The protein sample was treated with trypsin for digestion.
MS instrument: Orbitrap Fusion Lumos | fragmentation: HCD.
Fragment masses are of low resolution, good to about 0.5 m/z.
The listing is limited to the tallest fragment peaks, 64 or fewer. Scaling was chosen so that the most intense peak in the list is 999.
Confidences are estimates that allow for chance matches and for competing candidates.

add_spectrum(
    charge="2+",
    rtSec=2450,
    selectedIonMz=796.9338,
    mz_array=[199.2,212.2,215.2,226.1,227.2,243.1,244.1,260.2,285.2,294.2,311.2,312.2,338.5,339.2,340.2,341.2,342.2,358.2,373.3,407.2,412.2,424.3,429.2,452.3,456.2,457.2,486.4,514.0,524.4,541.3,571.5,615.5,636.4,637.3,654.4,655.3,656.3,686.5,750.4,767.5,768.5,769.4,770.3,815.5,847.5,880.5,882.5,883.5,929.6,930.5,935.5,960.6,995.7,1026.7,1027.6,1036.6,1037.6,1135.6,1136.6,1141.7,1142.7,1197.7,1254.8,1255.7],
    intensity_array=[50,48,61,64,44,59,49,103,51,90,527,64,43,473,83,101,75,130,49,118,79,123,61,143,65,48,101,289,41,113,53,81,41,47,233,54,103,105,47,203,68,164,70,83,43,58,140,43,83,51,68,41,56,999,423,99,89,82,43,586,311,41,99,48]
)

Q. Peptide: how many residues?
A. It has 14 residues.

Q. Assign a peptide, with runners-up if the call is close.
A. (-17.03)-QNIIDPNEAELIIK (prob. 99%)

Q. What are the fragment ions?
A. b2 = 226.1, y2-NH3 = 243.1, y2 = 260.2, a3 = 311.2, b3 = 339.2, y3 = 373.3, a4 = 424.3, b4 = 452.3, y4 = 486.4, y9++ = 514.0, y10++ = 571.5, y5 = 615.5, a6 = 636.4, y6 = 686.5, a7 = 750.4, y7 = 815.5, y8 = 929.6, y8 isotope = 930.5, b9-H2O = 960.6, y9 = 1026.7, y9 isotope = 1027.6, y10 = 1141.7, y10 isotope = 1142.7, y11 = 1254.8, y11 isotope = 1255.7

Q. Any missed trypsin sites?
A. Missed sites: 0.